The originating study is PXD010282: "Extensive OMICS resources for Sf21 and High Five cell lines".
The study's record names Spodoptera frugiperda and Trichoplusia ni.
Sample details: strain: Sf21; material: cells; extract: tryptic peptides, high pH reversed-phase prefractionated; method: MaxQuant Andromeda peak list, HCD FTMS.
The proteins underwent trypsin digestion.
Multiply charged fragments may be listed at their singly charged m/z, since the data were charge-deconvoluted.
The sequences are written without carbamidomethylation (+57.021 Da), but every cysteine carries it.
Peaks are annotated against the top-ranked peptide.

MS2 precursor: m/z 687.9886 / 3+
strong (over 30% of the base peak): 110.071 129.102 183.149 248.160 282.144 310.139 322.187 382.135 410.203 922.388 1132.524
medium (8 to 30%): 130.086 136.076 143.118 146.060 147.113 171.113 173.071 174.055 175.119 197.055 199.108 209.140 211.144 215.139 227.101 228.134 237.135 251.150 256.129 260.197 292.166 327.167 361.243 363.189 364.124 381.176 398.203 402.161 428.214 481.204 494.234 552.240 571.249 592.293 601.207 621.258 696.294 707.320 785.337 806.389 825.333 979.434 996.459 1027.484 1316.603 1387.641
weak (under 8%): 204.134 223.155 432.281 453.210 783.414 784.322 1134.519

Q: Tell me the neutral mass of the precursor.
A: Neutral mass = 3 × (m/z − 1.00728) = 2060.944 Da.

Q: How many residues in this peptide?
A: 18 residues long.

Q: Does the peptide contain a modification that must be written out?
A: Modifications to report: none.

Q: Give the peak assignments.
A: 175.119 = y1 +R, 322.187 = y2 +F, 494.234 = y4 +GD, 696.294 = y6 +SD, 825.333 = y7 +E, 922.388 = y8 +P, 1132.524 = y10 +PI, 382.135 = b3 +DEH, 481.204 = b4 +V, 552.240 = b5 +A, 1027.484 = b9, 364.124 = b3-H2O, 621.258 = b6-H2O, 784.322 = b7-H2O, 453.210 = a4, 601.207 = internal PESDGD, 110.071 = imm H, 136.076 = imm Y

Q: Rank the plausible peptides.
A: DEHVASYKPIPESDGDFR
ID confidence: 99%

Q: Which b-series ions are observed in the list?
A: b3, b4, b5 and b9.

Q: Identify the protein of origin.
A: alpha-glucosidase (LOC118275538, A0A9R0EUG7, Spodoptera frugiperda), residues 19 to 36.

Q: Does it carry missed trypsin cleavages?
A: None.

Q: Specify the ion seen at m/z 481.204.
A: The peak at m/z 481.204 is b4: the first 4 residues (DEHV), charge 1+.